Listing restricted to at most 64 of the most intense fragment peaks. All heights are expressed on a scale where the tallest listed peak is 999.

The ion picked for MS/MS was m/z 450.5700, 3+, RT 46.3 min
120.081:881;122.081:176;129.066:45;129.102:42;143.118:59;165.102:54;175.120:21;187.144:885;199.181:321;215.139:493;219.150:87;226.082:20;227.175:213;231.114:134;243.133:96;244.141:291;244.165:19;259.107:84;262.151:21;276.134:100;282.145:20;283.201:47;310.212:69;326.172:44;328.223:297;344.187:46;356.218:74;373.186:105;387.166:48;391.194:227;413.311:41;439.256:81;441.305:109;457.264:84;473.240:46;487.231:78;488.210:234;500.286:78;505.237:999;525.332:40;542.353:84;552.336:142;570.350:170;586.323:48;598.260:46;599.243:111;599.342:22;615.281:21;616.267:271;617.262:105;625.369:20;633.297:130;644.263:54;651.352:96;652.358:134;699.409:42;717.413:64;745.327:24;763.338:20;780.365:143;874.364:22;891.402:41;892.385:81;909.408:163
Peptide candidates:
1) TLLLEFQNESR (90%)
Mods: none; Molecular formula: C59H96N16O20; Monoisotopic mass: 1348.6987 Da; Mass error: -7.8 ppm; Backbone bonds with an ion: 9 of 10; Source protein: Tyrosine-protein phosphatase non-receptor type 12 (PTPN12, Q05209); Position in protein: 177-187; Organism: Homo sapiens; Precursor neutral mass: 1348.688 Da; Order taken from the database: T1-L2
Fragment annotation: 175.120 [y1], 262.151 [y2], 391.194 [y3], 505.237 [y4], 633.297 [y5], 780.365 [y6], 909.408 [y7], 215.139 [b2], 328.223 [b3], 441.305 [b4], 570.350 [b5], 717.413 [b6], 244.141 [y2-H2O], 373.186 [y3-H2O], 487.231 [y4-H2O], 488.210 [y4-NH3], 615.281 [y5-H2O], 616.267 [y5-NH3], 763.338 [y6-NH3], 891.402 [y7-H2O], 892.385 [y7-NH3], 310.212 [b3-H2O], 552.336 [b5-H2O], 699.409 [b6-H2O], 187.144 [a2], 413.311 [a4], 542.353 [a5], 199.181 [int(LL-CO)], 227.175 [int(LL)], 243.133 [int(LE)], 276.134 [int(FQ)], 356.218 [int(LLE)], 120.081 [Imm-F]

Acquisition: Taxonomy: Homo sapiens. The proteins were cleaved with trypsin. Ion dissociation was performed by HCD.